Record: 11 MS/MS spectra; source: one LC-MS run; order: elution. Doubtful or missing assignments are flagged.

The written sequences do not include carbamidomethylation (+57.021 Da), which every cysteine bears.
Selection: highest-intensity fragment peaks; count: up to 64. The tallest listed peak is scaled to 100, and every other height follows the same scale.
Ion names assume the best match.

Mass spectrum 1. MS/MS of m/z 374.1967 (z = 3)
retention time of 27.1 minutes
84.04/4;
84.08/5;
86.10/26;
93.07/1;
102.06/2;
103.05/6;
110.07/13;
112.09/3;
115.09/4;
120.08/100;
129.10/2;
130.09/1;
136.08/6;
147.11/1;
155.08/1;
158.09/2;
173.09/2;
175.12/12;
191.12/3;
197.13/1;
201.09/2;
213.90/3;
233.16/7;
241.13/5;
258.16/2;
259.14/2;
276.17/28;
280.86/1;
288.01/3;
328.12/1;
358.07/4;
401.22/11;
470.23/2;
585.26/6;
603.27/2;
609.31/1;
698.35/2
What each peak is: 175.12 = y1 +R, 603.27 = y5, 173.09 = b2 +TA, 158.09 = y1-NH3, 155.08 = b2-H2O, 84.04 = imm(E-H2O), 102.06 = imm(E), 112.09 = imm(R-NH3), 120.08 = imm(F)
Likeliest peptide: TAVVFGENQR 30%

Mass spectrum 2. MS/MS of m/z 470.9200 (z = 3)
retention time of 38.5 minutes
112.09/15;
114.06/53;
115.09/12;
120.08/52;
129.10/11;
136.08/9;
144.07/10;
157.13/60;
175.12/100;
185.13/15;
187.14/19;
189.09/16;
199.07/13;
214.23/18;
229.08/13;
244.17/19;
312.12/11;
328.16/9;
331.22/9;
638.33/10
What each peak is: 175.12 = y1 +R, 331.22 = y2 +R, 114.06 = b1 +[Acetyl]-A, 229.08 = b2 +D, 312.12 = b3-H2O, 112.09 = imm(R-NH3)
Likeliest peptide: [Acetyl]-ADTLTAPRPDRR 55%

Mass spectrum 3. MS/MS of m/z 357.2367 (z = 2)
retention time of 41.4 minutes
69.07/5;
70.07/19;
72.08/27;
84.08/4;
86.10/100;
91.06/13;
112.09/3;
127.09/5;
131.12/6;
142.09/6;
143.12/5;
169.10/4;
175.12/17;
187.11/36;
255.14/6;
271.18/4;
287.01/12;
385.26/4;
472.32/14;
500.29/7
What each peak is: no ion series assigned
Likeliest peptide: no reliable match

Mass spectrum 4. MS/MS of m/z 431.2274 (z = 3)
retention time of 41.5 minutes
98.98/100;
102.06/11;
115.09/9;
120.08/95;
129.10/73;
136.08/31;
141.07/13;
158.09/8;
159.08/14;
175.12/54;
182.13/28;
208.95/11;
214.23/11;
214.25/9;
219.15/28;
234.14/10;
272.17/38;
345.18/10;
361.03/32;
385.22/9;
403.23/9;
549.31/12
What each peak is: no ion series assigned
Likeliest peptide: not identified

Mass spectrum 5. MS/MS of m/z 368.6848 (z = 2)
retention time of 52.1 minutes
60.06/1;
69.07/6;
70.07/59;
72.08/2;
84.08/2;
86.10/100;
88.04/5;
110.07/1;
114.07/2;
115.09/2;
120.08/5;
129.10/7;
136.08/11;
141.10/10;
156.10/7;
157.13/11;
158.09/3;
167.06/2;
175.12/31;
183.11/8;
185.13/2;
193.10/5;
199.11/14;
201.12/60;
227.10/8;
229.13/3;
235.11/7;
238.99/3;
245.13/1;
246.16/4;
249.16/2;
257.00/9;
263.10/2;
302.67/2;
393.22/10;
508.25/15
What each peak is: no ion series assigned
Likeliest peptide: unassigned

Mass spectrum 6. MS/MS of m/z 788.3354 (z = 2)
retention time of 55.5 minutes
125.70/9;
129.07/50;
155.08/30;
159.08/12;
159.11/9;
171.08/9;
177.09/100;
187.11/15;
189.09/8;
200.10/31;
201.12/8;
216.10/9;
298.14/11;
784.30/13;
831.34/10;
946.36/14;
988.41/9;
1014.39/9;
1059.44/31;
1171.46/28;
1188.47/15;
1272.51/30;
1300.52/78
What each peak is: no ion series assigned
Likeliest peptide: no confident match

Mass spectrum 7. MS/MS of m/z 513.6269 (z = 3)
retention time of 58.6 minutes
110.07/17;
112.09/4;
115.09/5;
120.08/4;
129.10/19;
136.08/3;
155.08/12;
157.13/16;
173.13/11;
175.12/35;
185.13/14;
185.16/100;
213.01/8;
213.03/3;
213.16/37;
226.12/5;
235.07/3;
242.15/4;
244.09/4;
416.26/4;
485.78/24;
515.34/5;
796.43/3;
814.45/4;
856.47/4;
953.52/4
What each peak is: 175.12 = y1 +R, 515.34 = y4 +ALR, 485.78 = y9++, 213.16 = b2 +LV, 856.47 = y8-NH3, 953.52 = y9-NH3, 185.16 = a2, 155.08 = internal-PG, 157.13 = internal-LA-CO, 185.13 = internal-LA, 226.12 = internal-PGA, 242.15 = internal-LAG, 244.09 = internal-AGD, 112.09 = imm(R-NH3)
Likeliest peptide: LVLAGDPGATEALRR 65%

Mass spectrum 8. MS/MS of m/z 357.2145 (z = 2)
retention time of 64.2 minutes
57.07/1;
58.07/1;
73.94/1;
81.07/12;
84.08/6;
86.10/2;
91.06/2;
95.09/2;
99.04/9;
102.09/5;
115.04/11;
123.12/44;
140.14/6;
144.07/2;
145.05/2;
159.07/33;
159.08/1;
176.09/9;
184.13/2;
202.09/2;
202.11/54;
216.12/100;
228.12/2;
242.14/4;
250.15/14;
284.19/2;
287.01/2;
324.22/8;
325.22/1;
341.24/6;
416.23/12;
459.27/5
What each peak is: no ion series assigned
Likeliest peptide: no confident match

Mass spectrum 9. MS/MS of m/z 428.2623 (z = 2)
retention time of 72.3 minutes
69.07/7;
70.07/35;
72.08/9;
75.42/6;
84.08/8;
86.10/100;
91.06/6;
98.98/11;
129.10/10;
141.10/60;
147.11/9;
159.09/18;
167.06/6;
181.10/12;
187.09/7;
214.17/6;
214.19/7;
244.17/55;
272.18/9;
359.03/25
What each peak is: no ion series assigned
Likeliest peptide: no reliable match

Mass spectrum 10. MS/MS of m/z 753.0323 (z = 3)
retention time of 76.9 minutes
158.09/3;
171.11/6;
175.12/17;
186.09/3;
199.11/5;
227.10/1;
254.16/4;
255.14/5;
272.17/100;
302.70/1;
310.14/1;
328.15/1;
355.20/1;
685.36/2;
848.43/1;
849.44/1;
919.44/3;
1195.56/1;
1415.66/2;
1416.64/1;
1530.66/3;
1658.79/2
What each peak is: no ion series assigned
Likeliest peptide: not identified

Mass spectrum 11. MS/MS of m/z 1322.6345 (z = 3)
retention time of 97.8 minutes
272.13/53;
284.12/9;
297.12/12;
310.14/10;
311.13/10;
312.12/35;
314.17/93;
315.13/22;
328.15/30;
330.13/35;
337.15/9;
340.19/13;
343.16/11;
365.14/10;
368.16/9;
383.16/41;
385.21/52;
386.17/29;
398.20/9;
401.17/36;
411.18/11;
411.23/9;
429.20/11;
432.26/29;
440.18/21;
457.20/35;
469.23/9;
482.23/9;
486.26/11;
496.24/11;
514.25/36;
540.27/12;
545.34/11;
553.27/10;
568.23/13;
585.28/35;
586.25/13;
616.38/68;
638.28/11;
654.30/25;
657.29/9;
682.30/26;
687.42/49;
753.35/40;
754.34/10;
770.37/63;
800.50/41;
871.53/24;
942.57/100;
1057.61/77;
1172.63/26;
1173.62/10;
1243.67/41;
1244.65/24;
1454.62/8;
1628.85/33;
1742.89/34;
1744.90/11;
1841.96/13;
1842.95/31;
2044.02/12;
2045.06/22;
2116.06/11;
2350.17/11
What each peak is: no ion series assigned
Likeliest peptide: unidentified

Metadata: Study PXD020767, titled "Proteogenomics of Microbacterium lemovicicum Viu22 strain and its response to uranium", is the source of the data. The biological source of the sample is Microbacterium sp. LEw-1055. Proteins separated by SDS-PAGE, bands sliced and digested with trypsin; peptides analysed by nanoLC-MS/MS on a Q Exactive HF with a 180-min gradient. Recorded for this sample: strain: Viu22. Digest: trypsin. MS used: Q Exactive HF.